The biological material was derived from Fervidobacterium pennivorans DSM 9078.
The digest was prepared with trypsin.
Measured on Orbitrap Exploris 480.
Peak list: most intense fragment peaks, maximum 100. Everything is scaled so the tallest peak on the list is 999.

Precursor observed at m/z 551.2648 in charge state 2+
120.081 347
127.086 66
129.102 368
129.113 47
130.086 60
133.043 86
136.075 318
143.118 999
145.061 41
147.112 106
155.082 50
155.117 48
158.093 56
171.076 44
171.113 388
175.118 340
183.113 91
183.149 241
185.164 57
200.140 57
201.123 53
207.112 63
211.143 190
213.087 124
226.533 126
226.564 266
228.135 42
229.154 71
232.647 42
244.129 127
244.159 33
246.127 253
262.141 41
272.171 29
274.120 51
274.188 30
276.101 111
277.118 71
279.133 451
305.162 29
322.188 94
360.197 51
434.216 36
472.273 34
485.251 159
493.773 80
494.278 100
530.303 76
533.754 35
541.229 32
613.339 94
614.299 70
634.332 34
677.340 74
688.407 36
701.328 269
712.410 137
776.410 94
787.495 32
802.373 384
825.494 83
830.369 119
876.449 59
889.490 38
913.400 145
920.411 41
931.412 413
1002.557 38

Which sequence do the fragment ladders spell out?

The neutral mass is 1100.515 Da for the 2+ precursor at m/z 551.2648.

We read the y series from the C-terminus, starting from water plus a proton (19.018):
y1 175.118: +156.100 = R
y2 322.188: +147.070 = F
y3 485.251: +163.063 = Y
y4 614.299: +129.048 = E
y5 701.328: +87.029 = S
y6 802.373: +101.045 = T
y7 931.412: +129.039 = E
The gap from the last y ion to the whole peptide (MH+) is 170.11, which corresponds to a gap that could be A + V, or G + L/I

That gives [gap 170.11]ETSEYFR; these steps do not settle the rest.

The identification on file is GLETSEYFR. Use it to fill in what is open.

Gap 170.11 -> GL (170.106)
The whole peptide comes to 1100.514 Da, against 1100.515 measured.

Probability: 0.99
Matched peaks:
- 175.12: y1
- 322.19: y2
- 485.25: y3
- 614.30: y4
- 701.33: y5
- 802.37: y6
- 931.41: y7
- 171.11: b2
- 158.09: y1-NH3
- 305.16: y2-NH3
- 913.40: y7-H2O
- 143.12: a2
- 120.08: Imm-F
- 129.11: Imm-R
- 136.08: Imm-Y